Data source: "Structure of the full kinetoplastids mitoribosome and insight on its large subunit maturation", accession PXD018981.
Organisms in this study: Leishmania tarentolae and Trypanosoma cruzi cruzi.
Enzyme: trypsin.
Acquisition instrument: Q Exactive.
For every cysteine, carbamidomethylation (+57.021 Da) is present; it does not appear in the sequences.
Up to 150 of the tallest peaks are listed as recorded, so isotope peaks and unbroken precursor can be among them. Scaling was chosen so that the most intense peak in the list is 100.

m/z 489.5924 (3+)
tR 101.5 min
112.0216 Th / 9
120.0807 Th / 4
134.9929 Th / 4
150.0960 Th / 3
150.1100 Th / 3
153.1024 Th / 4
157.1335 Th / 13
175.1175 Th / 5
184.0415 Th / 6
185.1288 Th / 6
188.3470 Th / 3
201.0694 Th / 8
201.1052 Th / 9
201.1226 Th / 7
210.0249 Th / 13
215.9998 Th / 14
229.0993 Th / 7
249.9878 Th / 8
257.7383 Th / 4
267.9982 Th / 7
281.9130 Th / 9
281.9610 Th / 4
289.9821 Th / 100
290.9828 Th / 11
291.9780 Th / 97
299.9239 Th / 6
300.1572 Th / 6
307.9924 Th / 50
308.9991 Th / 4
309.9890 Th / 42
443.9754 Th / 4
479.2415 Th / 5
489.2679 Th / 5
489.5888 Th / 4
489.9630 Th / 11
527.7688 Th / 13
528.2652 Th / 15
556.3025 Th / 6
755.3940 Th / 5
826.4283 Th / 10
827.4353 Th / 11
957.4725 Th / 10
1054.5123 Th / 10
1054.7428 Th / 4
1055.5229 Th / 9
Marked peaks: 527.7688 -> y(9)^2+, 157.1335 -> a(2), 957.4725 -> y(8), 1054.5123 -> y(9), 826.4283 -> y(7), 1055.5229 -> y(9) iso1, 185.1288 -> b(2), 300.1572 -> b(3), 556.3025 -> y(4), 479.2415 -> y(8)^2+, 755.3940 -> y(6), 175.1175 -> y(1), 489.5888 -> prec^3+
Best hit: IADLPMAAQHMLR, probability 0.99
Chemical formula: C63H107N19O17S2; Monoisotopic mass: 1465.7534 Da; Intensity explained: 17%; Backbone bonds with an ion: 8 of 12; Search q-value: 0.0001; Observed mass: 1465.755 Da